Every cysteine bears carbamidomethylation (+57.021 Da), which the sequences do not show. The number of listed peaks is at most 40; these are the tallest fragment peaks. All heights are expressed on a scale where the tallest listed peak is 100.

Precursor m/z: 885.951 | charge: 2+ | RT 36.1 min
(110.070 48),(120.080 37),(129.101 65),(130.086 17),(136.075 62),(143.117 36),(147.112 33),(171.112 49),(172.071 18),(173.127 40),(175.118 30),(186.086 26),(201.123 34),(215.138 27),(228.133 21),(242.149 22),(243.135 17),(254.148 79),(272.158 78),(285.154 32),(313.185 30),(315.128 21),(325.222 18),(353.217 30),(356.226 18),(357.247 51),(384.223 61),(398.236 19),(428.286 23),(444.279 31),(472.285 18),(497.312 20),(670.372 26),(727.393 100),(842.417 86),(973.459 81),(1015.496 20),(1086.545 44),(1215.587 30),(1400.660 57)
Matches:
  GLTVGQEIMN[+0.9840]GPESPIK	very high
Formula: C76H127N19O27S; Theoretical neutral mass: 1769.8870 Da; Explained intensity: 70%; Bonds covered: 12 of 16; Observed mass: 1769.887 Da; Stretches of unproven order: G1-L2, G5-Q6, P12-E13, P15-I16
Labelled peaks: 129.101 = y1-18, 130.086 = y1-17, 143.117 = a2, 147.112 = y1, 171.112 = b2, 173.127 = int TV-28, 186.086 = int GQ, 201.123 = int TV, 215.138 = int LT, 243.135 = int EI, 254.148 = b3-18, 272.158 = b3, 285.154 = int VGQ, 315.128 = int GQE, 353.217 = b4-18, 357.247 = y3, 444.279 = y4, 670.372 = y6, 727.393 = y7, 842.417 = y8, 973.459 = y9, 1086.545 = y10, 1215.587 = y11, 1400.660 = y13

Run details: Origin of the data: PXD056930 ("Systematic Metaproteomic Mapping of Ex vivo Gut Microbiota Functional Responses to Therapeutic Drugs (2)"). Proteolysis was carried out with trypsin. The spectra come from Orbitrap Exploris 480, and fragmentation was by HCD.